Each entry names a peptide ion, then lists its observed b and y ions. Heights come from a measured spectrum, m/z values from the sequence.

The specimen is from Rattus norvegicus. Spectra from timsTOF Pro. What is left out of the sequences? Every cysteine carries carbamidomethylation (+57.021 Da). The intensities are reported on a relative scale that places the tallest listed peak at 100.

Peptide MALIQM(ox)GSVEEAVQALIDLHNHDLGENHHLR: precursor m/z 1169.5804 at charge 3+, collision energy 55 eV
316.169	100	b3
425.262	25	y3
429.253	37	b4
557.312	69	b5
676.364	30	y5
739.853	36	y12++
761.368	11	b7
848.400	21	b8
862.428	50	y7
975.512	10	y8
1090.539	18	y9
1341.641	26	y11
1475.715	25	y26++
1539.744	54	y27++
1596.286	36	y28++

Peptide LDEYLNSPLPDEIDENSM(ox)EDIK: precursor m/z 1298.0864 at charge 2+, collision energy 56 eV
358.161	33	b3
521.224	100	b4
634.308	14	b5
738.334	38	y6
748.351	22	b6
835.383	48	b7
852.377	24	y7
932.436	22	b8
981.419	31	y8
1045.520	21	b9
1096.446	29	y9
1550.653	24	y13

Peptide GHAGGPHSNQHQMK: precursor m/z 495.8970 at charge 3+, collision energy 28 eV
195.088	83	b2
323.146	37	b4
380.168	46	b5
436.706	77	y7++
472.210	7	b10++
505.235	84	y8++
540.740	100	b11++
604.769	91	b12++
646.302	62	y12++
671.329	42	y5
872.404	65	y7
943.413	16	b10

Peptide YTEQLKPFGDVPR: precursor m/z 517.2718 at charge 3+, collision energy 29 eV
371.240	40	y3
394.208	28	y7++
458.256	34	y8++
543.289	27	y5
578.827	39	y10++
643.349	52	y11++
690.357	52	y6
693.872	46	y12++
787.410	100	y7
915.505	18	y8
1028.589	23	y9
1156.647	16	y10

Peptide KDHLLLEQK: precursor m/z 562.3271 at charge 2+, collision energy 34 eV
381.188	26	b3
494.272	100	b4
607.356	8	b5
630.382	45	y5
720.440	54	b6
743.466	40	y6
880.525	28	y7
977.541	8	b8
995.552	51	y8

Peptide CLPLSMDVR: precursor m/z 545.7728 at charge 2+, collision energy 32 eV
274.122	28	b2
274.187	32	y2
389.214	10	y3
520.255	9	y4
607.287	19	y5
720.371	46	y6
817.358	11	b7
817.424	100	y7

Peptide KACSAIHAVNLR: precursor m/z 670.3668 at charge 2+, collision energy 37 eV
402.246	23	y3
501.314	49	y4
518.239	100	b5
572.352	36	y5
631.323	50	b6
709.410	40	y6
768.382	38	b7
822.494	33	y7
893.532	43	y8
980.564	42	y9
1140.594	42	y10